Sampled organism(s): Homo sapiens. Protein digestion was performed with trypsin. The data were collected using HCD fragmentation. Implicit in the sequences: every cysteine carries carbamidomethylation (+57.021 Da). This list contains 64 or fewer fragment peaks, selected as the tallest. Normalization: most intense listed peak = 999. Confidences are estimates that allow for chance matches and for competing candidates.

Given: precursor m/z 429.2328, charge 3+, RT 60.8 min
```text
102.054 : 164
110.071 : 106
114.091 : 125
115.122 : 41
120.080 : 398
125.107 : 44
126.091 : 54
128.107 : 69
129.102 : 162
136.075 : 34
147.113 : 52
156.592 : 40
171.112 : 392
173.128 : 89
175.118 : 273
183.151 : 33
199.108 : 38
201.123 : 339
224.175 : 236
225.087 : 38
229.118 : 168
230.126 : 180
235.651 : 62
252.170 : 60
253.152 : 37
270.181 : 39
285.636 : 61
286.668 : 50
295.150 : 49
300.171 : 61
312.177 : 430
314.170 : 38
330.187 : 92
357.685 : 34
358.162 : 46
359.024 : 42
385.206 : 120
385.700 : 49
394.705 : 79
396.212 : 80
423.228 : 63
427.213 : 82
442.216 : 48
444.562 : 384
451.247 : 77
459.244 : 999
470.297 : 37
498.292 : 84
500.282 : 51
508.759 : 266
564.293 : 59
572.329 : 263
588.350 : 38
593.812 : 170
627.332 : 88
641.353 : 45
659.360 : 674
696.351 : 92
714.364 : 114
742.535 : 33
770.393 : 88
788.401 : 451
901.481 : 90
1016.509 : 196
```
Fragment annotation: 175.118 is y1, 312.177 is y2, 156.592 is y2++, 459.244 is y3, 230.126 is y3++, 572.329 is y4, 286.668 is y4++, 659.360 is y5, 330.187 is y5++, 788.401 is y6, 394.705 is y6++, 901.481 is y7, 451.247 is y7++, 1016.509 is y8, 508.759 is y8++, 270.181 is b2, 385.206 is b3, 498.292 is b4, 627.332 is b5, 314.170 is b5++, 714.364 is b6, 357.685 is b6++, 295.150 is y2-NH3, 442.216 is y3-NH3, 641.353 is y5-H2O, 770.393 is y6-H2O, 385.700 is y6-H2O++, 564.293 is y9-NH3++, 252.170 is b2-H2O, 253.152 is b2-NH3, 696.351 is b6-H2O, 114.091 is a1, 470.297 is a4, 423.228 is p-H2O+++, 173.128 is int. SL-CO, 201.123 is int. SL, 229.118 is int. DL, 358.162 is int. DLE, 102.054 is imm E, 110.071 is imm H, 120.080 is imm F
Peptide candidates:
#1 (ac)-VKDLESLFHR [confident, 99%]
Molecular formula: C58H92N16O17
Precursor mass error: -4.7 ppm
Source protein: Lamin-B2 (LMNB2, Q03252)
Location: 149-158
Neutral mass: 1284.677 Da